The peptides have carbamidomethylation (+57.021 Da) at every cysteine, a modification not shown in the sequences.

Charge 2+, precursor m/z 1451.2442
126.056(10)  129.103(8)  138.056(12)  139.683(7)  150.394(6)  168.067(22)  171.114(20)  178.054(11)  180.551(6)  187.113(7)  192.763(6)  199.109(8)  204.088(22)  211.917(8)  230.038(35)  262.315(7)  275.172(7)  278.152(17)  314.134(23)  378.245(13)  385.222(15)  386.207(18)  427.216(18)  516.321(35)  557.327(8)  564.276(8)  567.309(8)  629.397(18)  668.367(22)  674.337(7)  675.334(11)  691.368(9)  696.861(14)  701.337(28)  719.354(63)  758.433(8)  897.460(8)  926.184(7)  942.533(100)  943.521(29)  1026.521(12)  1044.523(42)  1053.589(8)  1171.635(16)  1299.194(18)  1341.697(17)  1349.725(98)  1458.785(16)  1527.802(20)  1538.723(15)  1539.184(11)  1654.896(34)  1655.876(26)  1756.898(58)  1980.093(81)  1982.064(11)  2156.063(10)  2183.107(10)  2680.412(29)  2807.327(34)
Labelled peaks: 275.172: y2 +QK, 516.321: y4 +LQ, 629.397: y5 +L, 758.433: y6 +E, 942.533: y8 +PS, 1171.635: y10 +TQ, 1458.785: y13 +TSV, 1654.896: y15 +PV, 1980.093: y18 +PVE, 1299.194: y24^2+, 199.109: b2 +TP, 719.354: b7, 1044.523: b10 +PVE, 1341.697: b13 +PVT, 1527.802: b15 +SV, 1756.898: b17 +TQ, 2183.107: b21, 129.103: y1-18, 385.222: y3-18, 386.207: y3-17, 278.152: b3-18, 564.276: b6-18, 701.337: b7-18, 897.460: b9-18, 1026.521: b20-18^2+, 171.114: a2, 138.056: HexNAc fragment, 168.067: HexNAc-2H2O, 204.088: HexNAc, 1349.725: Y0^2+, 314.134: internal-PSE, 668.367: internal-PSELLQ
Ranking: {"TPPTANHPVEPVTSVTQPSELLQQK plus O-linked sugar of composition HexNAc1 (+203.079 Da), site not determined": "fairly confident"}
Precursor neutral mass: 2900.474 Da

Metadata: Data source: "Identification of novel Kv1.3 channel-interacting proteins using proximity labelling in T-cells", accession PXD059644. Organism of origin: Homo sapiens. Proximity-labelling proteomics to find proteins interacting with the Kv1.3 potassium channel in Jurkat T cells. TurboID was fused to the N or C terminus of Kv1.3, or to a C-terminal fusion lacking the PDZ-binding motif, and stably expressed. Biotinylated proteins (streptavidin pull-down) and whole-cell proteomes were compared with untransduced control cells (n=3 per group). Experimental condition: strain: Jurkat clone E6-1; material: cells; medium: RPMI-1640 with 10% FBS. The proteins had been digested by trypsin. MS used: Q Exactive. The software merged each recognised isotope cluster into one peak at charge 1.